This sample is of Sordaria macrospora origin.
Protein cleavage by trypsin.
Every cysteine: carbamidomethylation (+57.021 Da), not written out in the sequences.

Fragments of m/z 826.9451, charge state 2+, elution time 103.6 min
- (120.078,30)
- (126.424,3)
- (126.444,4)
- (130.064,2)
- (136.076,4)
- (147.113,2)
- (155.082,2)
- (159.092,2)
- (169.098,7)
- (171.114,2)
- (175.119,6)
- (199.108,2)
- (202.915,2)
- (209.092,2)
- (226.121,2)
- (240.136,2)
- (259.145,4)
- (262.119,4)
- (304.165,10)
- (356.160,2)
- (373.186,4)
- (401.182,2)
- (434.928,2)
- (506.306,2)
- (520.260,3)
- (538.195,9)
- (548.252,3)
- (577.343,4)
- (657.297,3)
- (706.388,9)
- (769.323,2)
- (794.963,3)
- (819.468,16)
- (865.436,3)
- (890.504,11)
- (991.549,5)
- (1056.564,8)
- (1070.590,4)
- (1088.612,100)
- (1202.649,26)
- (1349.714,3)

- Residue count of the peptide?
  A total of 15 residues.

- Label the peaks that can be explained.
  175.119 -> y1 +R | 506.306 -> y4 +FLA | 577.343 -> y5 +A | 706.388 -> y6 +E | 819.468 -> y7 +I | 890.504 -> y8 +A | 991.549 -> y9 +T | 1088.612 -> y10 +P | 1202.649 -> y11 +N | 1349.714 -> y12 +F | 304.165 -> b3 +VGF | 1070.590 -> y10-H2O | 548.252 -> b5-NH3 | 171.114 -> int. PT-CO | 199.108 -> int. PT | 262.119 -> int. FN | 120.078 -> immonium F

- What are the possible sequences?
  VGFFNPTAIEAFLAR
Confidence in the match: 99%

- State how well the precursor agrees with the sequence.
  The m/z should be 826.9434 in theory, so the error is +2.1 ppm.